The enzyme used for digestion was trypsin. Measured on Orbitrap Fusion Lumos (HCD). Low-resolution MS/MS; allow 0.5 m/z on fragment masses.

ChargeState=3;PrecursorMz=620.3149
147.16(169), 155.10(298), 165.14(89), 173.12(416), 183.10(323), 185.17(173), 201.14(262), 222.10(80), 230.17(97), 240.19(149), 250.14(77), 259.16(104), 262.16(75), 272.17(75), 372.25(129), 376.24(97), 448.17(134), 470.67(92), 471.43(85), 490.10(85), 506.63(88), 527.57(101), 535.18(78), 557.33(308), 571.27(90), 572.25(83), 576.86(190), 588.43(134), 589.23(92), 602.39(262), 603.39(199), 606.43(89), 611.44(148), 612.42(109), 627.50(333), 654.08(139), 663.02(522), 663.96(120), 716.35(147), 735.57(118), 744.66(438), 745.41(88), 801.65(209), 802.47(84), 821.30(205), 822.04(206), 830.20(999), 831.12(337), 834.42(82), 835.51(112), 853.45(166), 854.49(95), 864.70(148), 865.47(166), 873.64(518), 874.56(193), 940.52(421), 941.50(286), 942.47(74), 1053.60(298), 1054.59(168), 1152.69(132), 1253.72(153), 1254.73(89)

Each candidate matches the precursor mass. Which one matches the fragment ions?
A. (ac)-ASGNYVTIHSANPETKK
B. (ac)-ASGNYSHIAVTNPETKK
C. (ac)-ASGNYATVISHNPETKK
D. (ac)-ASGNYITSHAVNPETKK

(C)
A count of matched b and y ions gives 16 for A, 13 for B, 23 for C and 14 for D.

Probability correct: 85%
Peaks accounted for: 147.16 [y1], 376.24 [y3], 602.39 [y5], 716.35 [y6], 853.45 [y7], 940.52 [y8], 470.67 [y8++], 1053.60 [y9], 527.57 [y9++], 1152.69 [y10], 576.86 [y10++], 1253.72 [y11], 627.50 [y11++], 663.02 [y12++], 744.66 [y13++], 801.65 [y14++], 830.20 [y15++], 873.64 [y16++], 201.14 [b2], 372.25 [b4], 535.18 [b5], 606.43 [b6], 835.51 [y7-H2O], 654.08 [y12-H2O++], 735.57 [y13-H2O++], 183.10 [b2-H2O], 240.19 [b3-H2O], 173.12 [a2], 230.17 [a3], 854.49 [y7 iso1], 941.50 [y8 iso1], 1054.59 [y9 iso1], 1254.73 [y11 iso1]